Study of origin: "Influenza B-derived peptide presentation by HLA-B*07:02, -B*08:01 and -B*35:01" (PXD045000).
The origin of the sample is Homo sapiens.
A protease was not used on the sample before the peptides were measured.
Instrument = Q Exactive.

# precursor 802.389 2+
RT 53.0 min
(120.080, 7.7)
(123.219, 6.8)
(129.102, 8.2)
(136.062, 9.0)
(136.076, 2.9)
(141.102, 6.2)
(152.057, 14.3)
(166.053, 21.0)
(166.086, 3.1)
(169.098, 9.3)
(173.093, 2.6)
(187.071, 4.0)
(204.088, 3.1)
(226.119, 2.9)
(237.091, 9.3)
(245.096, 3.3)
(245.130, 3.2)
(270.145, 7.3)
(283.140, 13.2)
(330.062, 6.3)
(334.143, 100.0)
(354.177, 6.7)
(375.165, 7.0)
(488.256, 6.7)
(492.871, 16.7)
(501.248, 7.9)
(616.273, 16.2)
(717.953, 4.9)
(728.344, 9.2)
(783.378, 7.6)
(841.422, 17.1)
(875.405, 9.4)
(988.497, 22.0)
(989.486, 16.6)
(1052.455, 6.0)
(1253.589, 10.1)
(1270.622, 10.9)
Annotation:
166.053: y1+
237.091: y2+
334.143: y3+
616.273: y6+
488.256: b4+
841.422: b7+
988.497: b8+
1270.622: b11+
173.093: y2-CH4SO+
270.145: y3-CH4SO+
1253.589: b11-NH3+
141.102: int. PA-CO
169.098: int. PA
226.119: int. PQ
245.130: int. FP
283.140: int. PGQ
354.177: int. PQQ
375.165: int. PYN
501.248: int. PQQF
120.080: imm(F)
136.076: imm(Y)
Peptide call: IPYNPQQFPGQPAM[Oxidation]
How sure: 0.90
Modified residues: oxidation on M14
Calculated monoisotopic mass: 1602.7501 Da
Explained intensity: 69%
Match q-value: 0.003
Taxon: Homo sapiens
Observed mass: 1602.763 Da
Order not fixed by the main ion series: I1-N4, P5-Q7, P9-Q11